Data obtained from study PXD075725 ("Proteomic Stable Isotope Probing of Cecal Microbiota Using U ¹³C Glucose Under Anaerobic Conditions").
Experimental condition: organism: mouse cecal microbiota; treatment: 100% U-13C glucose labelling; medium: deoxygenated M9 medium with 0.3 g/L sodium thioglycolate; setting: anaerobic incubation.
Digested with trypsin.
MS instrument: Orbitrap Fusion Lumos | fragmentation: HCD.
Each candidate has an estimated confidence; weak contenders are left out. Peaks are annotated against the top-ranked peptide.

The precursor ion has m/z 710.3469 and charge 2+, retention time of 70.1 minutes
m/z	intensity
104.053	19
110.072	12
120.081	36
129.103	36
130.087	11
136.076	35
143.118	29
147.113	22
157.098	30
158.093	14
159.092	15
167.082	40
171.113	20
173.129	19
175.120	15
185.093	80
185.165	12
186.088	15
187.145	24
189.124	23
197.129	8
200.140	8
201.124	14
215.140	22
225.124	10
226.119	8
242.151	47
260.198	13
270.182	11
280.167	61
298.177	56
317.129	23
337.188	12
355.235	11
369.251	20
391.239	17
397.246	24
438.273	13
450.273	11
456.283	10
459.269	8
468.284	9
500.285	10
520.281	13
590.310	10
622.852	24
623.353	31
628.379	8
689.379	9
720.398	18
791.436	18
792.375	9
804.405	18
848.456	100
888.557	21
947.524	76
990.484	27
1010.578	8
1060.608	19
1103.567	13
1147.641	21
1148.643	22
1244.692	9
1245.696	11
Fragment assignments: [(175.120, "y1"), (459.269, "y5"), (590.310, "y6"), (689.379, "y7"), (804.405, "y8"), (990.484, "y9"), (1103.567, "y10"), (186.088, "b2"), (317.129, "b3"), (158.093, "a2"), (104.053, "Imm-M"), (159.092, "Imm-W")]
Shortlist:
  NAMLWDVMGGVAR - 90%
PTMs: none; Chemical formula: C61H98N18O17S2; Calculated mass: 1418.6799 Da; Backbone bonds with an ion: 8 of 12; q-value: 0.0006; Stretches of unproven order: N1-A2, G9-A12